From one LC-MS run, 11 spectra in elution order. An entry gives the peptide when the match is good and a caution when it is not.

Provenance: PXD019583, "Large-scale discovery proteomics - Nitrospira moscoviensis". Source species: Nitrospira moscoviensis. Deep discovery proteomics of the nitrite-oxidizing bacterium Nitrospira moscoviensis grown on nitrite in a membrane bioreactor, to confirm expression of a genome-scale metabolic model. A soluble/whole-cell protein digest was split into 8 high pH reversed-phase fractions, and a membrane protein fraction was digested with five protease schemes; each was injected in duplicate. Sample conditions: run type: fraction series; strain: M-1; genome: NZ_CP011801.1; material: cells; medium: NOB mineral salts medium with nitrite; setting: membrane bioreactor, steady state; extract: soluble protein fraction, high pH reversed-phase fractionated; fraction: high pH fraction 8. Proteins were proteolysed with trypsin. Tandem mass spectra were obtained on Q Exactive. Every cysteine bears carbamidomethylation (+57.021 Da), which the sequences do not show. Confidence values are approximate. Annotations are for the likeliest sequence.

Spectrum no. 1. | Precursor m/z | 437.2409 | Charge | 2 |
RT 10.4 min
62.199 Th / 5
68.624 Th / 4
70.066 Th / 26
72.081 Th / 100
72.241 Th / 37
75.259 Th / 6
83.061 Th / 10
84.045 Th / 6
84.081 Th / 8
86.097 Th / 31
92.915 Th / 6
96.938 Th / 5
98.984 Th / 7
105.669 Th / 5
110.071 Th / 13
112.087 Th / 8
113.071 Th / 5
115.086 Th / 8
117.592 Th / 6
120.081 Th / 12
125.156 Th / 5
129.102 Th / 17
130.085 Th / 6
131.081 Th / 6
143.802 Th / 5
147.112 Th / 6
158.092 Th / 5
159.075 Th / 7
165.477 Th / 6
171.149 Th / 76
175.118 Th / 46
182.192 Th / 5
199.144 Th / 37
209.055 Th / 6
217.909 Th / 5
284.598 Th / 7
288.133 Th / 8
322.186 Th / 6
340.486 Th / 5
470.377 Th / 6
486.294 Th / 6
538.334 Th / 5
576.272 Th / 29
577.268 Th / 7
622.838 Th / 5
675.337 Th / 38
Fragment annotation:
mz,ion
175.118,y1 +R
576.272,y6
675.337,y7 +V
199.144,b2 +VV
158.092,y1-NH3
171.149,a2
131.081,int SA-CO
159.075,int SA
72.081,immonium V
84.045,immonium E-H2O
112.087,immonium R-NH3
Possible peptides: {"VVVGSAGER": "low"}

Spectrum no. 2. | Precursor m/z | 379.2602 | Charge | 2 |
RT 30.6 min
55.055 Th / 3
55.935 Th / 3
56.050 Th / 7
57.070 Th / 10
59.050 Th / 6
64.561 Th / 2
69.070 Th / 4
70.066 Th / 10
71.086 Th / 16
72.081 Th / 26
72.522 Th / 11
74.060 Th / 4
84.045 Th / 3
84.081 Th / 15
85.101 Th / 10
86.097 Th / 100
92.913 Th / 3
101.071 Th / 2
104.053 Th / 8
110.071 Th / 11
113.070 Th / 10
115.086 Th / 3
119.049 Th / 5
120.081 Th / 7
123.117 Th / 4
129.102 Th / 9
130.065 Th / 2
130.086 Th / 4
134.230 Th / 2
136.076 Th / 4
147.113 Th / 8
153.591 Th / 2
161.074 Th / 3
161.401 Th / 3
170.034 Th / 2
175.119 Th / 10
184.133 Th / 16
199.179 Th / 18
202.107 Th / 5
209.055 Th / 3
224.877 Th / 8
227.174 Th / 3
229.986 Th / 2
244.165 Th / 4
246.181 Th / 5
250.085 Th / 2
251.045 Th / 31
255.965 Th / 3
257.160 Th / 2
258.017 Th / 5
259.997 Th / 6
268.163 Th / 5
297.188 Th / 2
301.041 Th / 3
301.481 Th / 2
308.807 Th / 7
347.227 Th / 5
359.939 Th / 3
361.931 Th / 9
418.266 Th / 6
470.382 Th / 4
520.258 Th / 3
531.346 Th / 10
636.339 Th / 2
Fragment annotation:
mz,ion
147.113,y1 +K
246.181,y2 +V
347.227,y3 +T
418.266,y4 +A
531.346,y5 +L
227.174,b2 +IL
129.102,y1-H2O
130.086,y1-NH3
199.179,a2
72.081,immonium V
74.060,immonium T
84.081,immonium K-NH3
86.097,immonium L/I
Possible peptides: {"ILLATVK": "medium"}

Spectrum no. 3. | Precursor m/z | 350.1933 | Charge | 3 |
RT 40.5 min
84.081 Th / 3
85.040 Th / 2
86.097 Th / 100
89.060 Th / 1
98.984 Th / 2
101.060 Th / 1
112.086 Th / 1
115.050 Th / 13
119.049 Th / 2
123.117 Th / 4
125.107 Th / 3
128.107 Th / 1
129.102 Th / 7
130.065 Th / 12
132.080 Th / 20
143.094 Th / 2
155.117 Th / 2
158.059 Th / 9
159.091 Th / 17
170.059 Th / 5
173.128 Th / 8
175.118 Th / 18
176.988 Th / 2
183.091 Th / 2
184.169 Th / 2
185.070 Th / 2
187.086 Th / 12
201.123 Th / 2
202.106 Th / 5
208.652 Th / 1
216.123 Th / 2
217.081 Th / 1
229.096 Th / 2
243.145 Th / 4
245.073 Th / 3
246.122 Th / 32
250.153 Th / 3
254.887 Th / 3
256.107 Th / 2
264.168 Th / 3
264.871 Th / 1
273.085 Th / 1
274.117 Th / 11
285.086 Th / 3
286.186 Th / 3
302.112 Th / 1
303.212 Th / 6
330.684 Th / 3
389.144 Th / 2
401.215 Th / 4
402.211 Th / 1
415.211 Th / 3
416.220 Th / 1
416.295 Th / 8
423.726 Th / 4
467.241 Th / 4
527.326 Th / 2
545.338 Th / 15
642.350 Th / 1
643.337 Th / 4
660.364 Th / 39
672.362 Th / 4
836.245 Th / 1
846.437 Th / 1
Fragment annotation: nothing assigned
Possible peptides: unidentified

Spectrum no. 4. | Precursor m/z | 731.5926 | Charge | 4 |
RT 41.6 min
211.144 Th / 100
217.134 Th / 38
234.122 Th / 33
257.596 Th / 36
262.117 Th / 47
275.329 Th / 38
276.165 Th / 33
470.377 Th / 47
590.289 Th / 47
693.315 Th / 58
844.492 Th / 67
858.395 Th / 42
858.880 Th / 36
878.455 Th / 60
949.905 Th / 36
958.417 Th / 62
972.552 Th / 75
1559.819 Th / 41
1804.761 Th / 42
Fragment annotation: nothing assigned
Possible peptides: unknown

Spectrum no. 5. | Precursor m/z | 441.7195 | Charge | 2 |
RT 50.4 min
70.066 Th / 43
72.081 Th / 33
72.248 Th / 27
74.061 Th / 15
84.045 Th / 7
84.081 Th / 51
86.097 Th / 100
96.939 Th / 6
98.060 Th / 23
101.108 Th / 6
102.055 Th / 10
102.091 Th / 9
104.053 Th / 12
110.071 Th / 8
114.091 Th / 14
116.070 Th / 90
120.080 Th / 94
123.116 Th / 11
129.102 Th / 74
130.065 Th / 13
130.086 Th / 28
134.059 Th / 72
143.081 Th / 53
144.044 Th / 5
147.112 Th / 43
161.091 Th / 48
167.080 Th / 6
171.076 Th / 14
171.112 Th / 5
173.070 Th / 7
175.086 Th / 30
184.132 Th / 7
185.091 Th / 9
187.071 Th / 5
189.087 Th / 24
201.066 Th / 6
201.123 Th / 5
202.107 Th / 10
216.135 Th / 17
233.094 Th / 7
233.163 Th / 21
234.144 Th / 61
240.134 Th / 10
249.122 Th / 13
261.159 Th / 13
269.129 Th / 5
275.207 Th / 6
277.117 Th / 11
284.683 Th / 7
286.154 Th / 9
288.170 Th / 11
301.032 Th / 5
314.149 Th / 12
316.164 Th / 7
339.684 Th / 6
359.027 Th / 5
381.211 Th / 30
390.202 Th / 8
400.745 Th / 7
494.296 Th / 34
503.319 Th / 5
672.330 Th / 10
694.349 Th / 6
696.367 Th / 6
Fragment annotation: nothing assigned
Possible peptides: no peptide assigned

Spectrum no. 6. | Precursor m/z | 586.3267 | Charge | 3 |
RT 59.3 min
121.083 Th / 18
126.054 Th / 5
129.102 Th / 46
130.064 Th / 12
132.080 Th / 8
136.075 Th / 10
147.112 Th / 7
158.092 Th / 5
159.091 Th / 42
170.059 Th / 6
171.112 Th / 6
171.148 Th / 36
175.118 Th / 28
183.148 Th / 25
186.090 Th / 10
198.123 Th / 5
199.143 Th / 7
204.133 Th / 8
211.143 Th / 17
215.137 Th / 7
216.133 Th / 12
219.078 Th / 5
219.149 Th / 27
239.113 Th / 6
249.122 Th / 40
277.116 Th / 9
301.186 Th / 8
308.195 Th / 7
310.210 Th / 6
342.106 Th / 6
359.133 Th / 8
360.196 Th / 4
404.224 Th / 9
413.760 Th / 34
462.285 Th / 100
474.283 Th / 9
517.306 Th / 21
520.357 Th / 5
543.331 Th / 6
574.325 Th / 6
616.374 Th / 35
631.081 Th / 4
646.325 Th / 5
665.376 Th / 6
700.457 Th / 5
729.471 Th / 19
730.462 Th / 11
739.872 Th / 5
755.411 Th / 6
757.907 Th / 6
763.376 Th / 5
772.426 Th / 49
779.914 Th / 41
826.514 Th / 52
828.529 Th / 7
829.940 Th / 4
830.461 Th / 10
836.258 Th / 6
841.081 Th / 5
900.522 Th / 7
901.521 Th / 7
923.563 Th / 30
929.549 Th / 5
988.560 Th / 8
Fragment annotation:
mz,ion
175.118,y1 +R
474.283,y3 +WL
700.457,y5 +LI
929.549,y7 +QT
543.331,y8(2+) +R
779.914,y12(2+)
199.143,b2 +VV
158.092,y1-NH3
171.148,a2
159.091,immonium W
Possible peptides: {"VVTEQDRQTLIWLR": "medium"}
Another precursor seems to contribute: FEWGDMSKPTTLQGR, charge 3, m/z 584.95; its peaks: b2 277.116, y3 360.196, y5 574.325, y7 772.426, y8 900.522

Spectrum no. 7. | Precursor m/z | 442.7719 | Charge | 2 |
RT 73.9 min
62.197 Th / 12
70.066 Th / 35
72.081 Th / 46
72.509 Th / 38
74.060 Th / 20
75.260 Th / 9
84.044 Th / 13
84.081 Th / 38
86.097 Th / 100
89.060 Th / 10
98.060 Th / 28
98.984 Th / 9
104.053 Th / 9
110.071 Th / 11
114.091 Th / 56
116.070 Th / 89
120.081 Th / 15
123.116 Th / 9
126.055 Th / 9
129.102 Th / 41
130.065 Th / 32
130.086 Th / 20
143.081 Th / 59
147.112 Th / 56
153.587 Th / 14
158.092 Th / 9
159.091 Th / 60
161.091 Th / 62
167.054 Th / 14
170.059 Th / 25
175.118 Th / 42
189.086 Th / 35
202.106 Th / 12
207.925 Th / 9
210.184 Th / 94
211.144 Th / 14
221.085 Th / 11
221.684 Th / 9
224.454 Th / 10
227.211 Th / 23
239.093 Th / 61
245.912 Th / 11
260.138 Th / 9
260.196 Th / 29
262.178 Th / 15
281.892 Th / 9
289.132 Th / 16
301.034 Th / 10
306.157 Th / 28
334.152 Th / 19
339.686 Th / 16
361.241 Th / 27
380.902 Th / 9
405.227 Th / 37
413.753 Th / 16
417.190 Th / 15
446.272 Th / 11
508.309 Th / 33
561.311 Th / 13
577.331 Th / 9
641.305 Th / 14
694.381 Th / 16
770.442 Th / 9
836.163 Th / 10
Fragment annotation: nothing assigned
Possible peptides: no peptide assigned

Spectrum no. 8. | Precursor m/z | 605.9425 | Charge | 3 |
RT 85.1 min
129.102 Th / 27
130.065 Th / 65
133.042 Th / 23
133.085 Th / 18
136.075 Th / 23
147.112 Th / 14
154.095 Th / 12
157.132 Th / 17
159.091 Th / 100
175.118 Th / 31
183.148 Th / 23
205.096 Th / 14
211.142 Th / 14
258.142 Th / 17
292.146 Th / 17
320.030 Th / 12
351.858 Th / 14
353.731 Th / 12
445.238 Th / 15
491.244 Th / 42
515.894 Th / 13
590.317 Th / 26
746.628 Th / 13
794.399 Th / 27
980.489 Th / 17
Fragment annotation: nothing assigned
Possible peptides: unassigned

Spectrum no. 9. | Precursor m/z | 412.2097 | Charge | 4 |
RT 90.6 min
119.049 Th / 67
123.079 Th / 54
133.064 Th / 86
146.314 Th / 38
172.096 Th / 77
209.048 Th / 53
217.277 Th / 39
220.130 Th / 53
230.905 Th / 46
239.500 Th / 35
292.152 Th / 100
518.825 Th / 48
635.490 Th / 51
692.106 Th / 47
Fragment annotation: nothing assigned
Possible peptides: no peptide assigned

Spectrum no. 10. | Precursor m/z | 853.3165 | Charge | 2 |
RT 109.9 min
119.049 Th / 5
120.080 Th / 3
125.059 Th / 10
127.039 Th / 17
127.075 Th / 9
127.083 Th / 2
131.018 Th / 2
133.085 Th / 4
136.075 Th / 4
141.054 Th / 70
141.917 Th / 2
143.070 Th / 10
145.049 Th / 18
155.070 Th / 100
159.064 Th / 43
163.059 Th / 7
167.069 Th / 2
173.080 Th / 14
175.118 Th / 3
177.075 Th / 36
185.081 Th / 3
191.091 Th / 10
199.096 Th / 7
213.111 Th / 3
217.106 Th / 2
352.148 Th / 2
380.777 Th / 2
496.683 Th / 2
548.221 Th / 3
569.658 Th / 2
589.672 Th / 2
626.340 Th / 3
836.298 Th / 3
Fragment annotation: nothing assigned
Possible peptides: no reliable match

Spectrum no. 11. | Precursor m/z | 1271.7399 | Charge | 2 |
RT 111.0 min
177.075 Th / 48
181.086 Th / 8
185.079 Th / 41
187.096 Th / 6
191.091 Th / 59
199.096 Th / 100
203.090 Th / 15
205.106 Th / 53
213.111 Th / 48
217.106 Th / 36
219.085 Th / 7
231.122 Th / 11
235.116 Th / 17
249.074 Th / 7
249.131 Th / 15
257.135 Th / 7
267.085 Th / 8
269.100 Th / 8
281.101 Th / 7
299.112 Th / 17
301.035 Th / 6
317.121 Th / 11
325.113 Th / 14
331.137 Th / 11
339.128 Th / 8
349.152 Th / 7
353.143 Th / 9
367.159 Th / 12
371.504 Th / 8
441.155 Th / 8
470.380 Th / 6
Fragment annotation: nothing assigned
Possible peptides: unidentified